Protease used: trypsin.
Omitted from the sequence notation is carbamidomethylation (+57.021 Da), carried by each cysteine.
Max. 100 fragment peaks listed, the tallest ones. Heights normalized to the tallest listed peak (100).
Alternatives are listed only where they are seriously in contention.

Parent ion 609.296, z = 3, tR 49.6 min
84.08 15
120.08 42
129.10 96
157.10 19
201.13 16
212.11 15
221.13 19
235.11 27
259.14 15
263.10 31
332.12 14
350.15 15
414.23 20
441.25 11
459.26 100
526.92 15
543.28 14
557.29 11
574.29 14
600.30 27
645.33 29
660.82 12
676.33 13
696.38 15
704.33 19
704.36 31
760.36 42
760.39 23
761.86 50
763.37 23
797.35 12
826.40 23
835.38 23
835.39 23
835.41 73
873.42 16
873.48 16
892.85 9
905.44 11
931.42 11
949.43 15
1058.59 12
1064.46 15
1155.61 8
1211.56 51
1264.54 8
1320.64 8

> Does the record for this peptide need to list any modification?
The answer is no.

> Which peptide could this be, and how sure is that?
GVFDSFDGKIDADPNTK (almost certain)

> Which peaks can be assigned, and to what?
y4: 459.26
a2: 129.10
y14++: 761.86
immonium F: 120.08
y7: 760.36
y6: 645.33
y15++: 835.39
b2: 157.10
y8: 873.42
y5: 574.29
y12++: 660.82
y4-H2O: 441.25
y12: 1320.64

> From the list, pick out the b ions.
b2.

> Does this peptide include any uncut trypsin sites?
The count is 1, after K9.

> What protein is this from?
Polyisoprenoid-binding protein (HK440_07125, A0A0J8GYW4, Helicobacter pylori), residues 43 to 59 (shared; other genes: 20).

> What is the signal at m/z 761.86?
m/z 761.86 is y14++: the last 14 residues (DSFDGKIDADPNTK), charge 2+.